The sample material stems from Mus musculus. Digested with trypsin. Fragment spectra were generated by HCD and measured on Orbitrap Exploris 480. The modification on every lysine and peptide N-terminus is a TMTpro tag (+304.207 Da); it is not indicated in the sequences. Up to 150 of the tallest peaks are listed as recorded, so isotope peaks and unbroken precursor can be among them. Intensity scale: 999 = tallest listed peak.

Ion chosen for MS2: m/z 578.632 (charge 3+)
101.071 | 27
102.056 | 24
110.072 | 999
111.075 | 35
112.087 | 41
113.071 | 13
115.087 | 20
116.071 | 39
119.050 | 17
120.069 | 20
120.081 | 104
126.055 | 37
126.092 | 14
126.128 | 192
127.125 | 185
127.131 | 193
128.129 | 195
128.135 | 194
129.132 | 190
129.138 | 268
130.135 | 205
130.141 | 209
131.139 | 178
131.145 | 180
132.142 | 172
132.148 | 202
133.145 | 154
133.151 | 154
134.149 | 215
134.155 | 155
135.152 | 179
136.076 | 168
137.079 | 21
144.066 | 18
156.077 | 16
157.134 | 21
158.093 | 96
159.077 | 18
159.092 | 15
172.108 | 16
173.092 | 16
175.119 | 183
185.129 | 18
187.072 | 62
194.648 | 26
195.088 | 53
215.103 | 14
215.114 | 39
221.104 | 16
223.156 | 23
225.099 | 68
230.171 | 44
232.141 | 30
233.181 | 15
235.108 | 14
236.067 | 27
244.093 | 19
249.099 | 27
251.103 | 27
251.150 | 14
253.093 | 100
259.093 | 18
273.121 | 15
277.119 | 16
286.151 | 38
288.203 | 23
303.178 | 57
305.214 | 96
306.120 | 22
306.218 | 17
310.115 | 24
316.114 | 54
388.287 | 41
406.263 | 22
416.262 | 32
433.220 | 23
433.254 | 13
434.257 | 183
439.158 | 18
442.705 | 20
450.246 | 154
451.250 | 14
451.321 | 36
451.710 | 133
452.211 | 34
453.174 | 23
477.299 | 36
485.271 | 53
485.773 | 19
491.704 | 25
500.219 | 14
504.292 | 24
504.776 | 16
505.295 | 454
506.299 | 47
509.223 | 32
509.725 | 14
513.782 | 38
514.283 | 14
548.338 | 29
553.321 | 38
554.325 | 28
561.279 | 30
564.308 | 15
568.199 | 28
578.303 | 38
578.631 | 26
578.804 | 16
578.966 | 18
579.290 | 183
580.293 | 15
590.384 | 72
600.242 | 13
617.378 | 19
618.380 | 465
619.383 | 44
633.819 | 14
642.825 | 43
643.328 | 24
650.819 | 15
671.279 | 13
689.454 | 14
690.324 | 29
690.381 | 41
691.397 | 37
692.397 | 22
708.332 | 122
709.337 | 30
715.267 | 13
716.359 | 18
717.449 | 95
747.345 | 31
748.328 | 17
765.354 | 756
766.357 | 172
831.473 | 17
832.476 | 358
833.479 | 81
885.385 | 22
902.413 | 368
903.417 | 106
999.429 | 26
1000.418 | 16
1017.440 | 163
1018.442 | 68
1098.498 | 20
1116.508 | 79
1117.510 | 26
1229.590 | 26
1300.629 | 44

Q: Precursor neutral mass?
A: M = (m/z − 1.00728) × 3 = 1732.874 Da.

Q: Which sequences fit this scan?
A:
1. EALVDHGEEFAGR, near certain, 99%

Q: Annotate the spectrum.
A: 102.056 is Imm-E; 110.072 is Imm-H; 111.075 is Imm-H 13C; 112.087 is Imm-R-NH3; 120.081 is Imm-F; 126.128 is reporter ion; 127.125 is reporter ion; 127.131 is reporter ion; 128.129 is reporter ion; 128.135 is reporter ion; 129.132 is reporter ion; 129.138 is reporter ion; 130.135 is reporter ion; 130.141 is reporter ion; 131.139 is reporter ion; 131.145 is reporter ion; 132.142 is reporter ion; 132.148 is reporter ion; 133.145 is reporter ion; 133.151 is reporter ion; 134.149 is reporter ion; 134.155 is reporter ion; 135.152 is reporter ion; 157.134 is AL-CO internal; 158.093 is y1-NH3; 159.077 is GE-CO internal; 175.119 is y1; 185.129 is AL internal; 187.072 is GE internal; 195.088 is HG internal; 215.103 is VD internal; 215.114 is y2-NH3; 225.099 is DH-CO internal; 232.141 is y2; 253.093 is DH internal; 259.093 is EE internal; 277.119 is EF internal; 286.151 is y3-NH3; 303.178 is y3; 305.214 is whole tag; 306.218 is whole tag 13C; 310.115 is DHG internal; 316.114 is GEE internal; 406.263 is a1; 433.220 is y4-NH3; 434.257 is b1; 439.158 is DHGE internal; 442.705 is y8-H2O++; 450.246 is y4; 451.250 is y4 13C; 451.710 is y8++; 452.211 is y8++ 13C; 453.174 is HGEE internal; 477.299 is a2; 485.271 is b6++; 485.773 is b6++ 13C; 500.219 is y9-H2O++; 504.776 is b7-H2O++; 505.295 is b2; 506.299 is b2 13C; 509.223 is y9++; 509.725 is y9++ 13C; 513.782 is b7++; 514.283 is b7++ 13C; 561.279 is y5-H2O; 578.631 is p+++; 578.966 is p+++ 13C; 590.384 is a3; 618.380 is b3; 619.383 is b3 13C; 633.819 is b9-H2O++; 642.825 is b9++; 643.328 is b9++ 13C; 650.819 is y12++; 689.454 is a4; 690.324 is y6-H2O; 708.332 is y6; 709.337 is y6 13C; 716.359 is b10++; 717.449 is b4; 747.345 is y7-H2O; 748.328 is y7-NH3; 765.354 is y7; 766.357 is y7 13C; 832.476 is b5; 833.479 is b5 13C; 885.385 is y8-NH3; 902.413 is y8; 903.417 is y8 13C; 999.429 is y9-H2O; 1000.418 is y9-NH3; 1017.440 is y9; 1018.442 is y9 13C; 1098.498 is y10-H2O; 1116.508 is y10; 1117.510 is y10 13C; 1229.590 is y11; 1300.629 is y12

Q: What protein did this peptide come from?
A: Cytochrome P450 2C37 (Cyp2c37, P56654), residues 85 to 97; the same sequence is also encoded elsewhere (other genes: 1).